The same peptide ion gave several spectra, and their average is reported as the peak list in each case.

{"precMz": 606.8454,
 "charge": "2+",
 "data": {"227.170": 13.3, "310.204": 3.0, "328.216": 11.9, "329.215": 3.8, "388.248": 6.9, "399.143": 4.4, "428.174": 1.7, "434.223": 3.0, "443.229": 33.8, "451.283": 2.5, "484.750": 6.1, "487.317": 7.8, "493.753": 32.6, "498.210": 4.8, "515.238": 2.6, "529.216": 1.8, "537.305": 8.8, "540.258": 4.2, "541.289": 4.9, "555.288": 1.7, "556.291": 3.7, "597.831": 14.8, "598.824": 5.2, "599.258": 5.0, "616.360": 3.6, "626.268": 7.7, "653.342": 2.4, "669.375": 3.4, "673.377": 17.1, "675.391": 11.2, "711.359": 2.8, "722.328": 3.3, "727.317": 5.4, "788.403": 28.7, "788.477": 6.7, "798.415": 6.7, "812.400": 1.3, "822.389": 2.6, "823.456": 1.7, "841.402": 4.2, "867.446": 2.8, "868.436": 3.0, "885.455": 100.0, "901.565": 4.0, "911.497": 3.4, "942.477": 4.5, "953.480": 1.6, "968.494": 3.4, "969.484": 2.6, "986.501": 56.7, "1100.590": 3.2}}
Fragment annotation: [(227.170, "b2"), (310.204, "b3-H2O"), (328.216, "b3"), (329.215, "b3 isotope"), (388.248, "y3"), (399.143, "internal PDGE"), (434.223, "y8-H2O++"), (443.229, "y8++"), (484.750, "y9-H2O++"), (487.317, "y4"), (493.753, "y9++"), (498.210, "internal PDGEV"), (541.289, "y10-H2O++"), (597.831, "prec-H2O++"), (616.360, "y5"), (626.268, "internal PDGEVQ"), (673.377, "y6"), (788.403, "y7"), (867.446, "y8-H2O"), (868.436, "y8-NH3"), (885.455, "y8"), (953.480, "b9"), (968.494, "y9-H2O"), (969.484, "y9-NH3"), (986.501, "y9")]
Leading candidate: LITPDGEVQLK, probability 99%
Modified residues: none | Elemental formula: C54H93N13O18 | Intensity explained: 78% | Backbone bonds with an ion: 8 of 10 | Residues the ladder does not order: L10-K11

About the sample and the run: Organism(s): Zea mays. MS/MS fragmentation: CID.